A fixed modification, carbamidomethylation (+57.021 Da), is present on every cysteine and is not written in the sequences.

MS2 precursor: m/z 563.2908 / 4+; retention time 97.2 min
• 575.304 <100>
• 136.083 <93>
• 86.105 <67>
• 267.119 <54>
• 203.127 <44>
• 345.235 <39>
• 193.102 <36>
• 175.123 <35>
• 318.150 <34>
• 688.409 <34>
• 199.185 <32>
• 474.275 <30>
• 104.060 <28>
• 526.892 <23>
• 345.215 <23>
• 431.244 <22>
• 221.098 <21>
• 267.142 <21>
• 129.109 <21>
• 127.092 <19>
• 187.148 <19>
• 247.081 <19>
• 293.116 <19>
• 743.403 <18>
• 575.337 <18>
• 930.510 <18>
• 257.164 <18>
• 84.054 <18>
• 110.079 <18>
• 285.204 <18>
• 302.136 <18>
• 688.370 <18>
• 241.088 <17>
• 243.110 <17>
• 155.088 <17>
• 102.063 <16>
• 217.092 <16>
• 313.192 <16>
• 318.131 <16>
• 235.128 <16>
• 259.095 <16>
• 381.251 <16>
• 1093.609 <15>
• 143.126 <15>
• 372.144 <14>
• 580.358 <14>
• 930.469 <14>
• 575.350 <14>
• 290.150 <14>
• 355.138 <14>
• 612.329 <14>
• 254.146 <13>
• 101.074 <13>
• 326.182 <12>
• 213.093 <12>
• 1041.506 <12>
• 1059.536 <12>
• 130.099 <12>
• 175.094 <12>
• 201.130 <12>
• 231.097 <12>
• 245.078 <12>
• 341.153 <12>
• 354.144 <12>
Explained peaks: 175.123 y1 +R; 345.215 y3 +AV; 474.275 y4 +E; 575.304 y5 +T; 688.409 y6 +L; 930.510 y9 +GGQ; 1059.536 y10 +E; 580.358 b7; 743.403 b8 +Y; 257.164 y2-NH3; 1041.506 y10-H2O; 199.185 a2; 243.110 int GGQ; 302.136 int TEA; 313.192 int IGAA; 318.150 int PGY; 101.074 immonium Q
ID: LIGAAPGYVGYEEGGQLTEAVR (probable, 90%)
PTMs: none | Molecular formula: C100H156N26O33 | Monoisotopic mass: 2249.1328 Da | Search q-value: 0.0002 | From protein: Chaperone protein ClpB (clpB, P71404) | Organism: Helicobacter pylori

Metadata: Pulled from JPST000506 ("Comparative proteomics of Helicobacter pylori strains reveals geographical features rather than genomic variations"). Recorded for this sample: organism: Helicobacter pylori. Digestion was done with trypsin.